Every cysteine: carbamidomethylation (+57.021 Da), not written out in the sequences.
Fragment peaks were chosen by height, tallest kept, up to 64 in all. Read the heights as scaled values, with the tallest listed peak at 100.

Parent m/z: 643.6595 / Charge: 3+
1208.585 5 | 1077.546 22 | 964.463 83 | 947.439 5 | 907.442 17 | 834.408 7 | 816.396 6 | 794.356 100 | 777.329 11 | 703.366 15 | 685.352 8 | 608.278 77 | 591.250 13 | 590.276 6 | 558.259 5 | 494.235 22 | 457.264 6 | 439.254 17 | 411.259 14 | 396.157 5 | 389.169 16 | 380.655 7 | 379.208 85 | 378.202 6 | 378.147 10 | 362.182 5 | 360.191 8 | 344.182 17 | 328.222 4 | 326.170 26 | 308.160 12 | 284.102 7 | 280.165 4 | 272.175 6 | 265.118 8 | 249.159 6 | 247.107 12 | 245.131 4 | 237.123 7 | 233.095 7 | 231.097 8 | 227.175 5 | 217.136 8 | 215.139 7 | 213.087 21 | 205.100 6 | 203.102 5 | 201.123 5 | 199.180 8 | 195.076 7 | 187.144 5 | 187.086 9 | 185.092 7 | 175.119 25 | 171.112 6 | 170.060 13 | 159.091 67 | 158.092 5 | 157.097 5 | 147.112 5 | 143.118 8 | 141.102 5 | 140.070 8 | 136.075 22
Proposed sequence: ETLIYTMLGLWNDGFR
Match confidence: 99%
PTMs: none
Chemical formula: C89H133N21O25S
Theoretical neutral mass: 1927.9502 Da
Precursor mass error: +3.3 ppm
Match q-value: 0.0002
Protein match: Putative creatinine amidohydrolase (Cst_c10320, L7VIX2)
Protein positions: 151-166
Residues whose order the peaks leave open: E1-T2, Y5-T6, G14-F15
Peak labels: immonium Y (136.075) | internal LG-CO (143.118) | y(1)-NH3 (158.092) | immonium W (159.091) | internal LG (171.112) | y(1) (175.119) | internal TL-CO (187.144) | internal LI-CO (199.180) | a(2) (203.102) | internal TM-CO (205.100) | b(2)-H2O (213.087) | internal TL (215.139) | internal ML-CO (217.136) | internal LI (227.175) | b(2) (231.097) | internal TM (233.095) | internal YT-CO (237.123) | internal ML (245.131) | internal YT-H2O (247.107) | internal YT (265.118) | b(3)-H2O (326.170) | internal TLI (328.222) | b(3) (344.182) | internal IYT-H2O (360.191) | y(3)-NH3 (362.182) | internal YTM-H2O (378.147) | internal IYT (378.202) | y(3) (379.208) | y(6)-NH3(2+) (389.169) | internal YTM (396.157) | b(4)-H2O (439.254) | b(4) (457.264) | y(4) (494.235) | y(5)-NH3 (591.250) | y(5) (608.278) | b(6)-H2O (703.366) | y(6)-NH3 (777.329) | y(6) (794.356) | b(7)-H2O (834.408) | y(7) (907.442) | y(8)-NH3 (947.439) | y(8) (964.463) | y(9) (1077.546) | y(10) (1208.585)

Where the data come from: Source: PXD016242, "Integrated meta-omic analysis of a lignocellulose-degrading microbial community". Recorded for this sample: organism: SEM1b microbial consortium (Ruminiclostridium thermocellum, Coprothermobacter proteolyticus, Methanothermobacter thermautotrophicus and others); material: cells from culture; medium: spruce cellulose medium; time: 18 h. enzyme=trypsin. Spectra were recorded on Q Exactive using HCD fragmentation.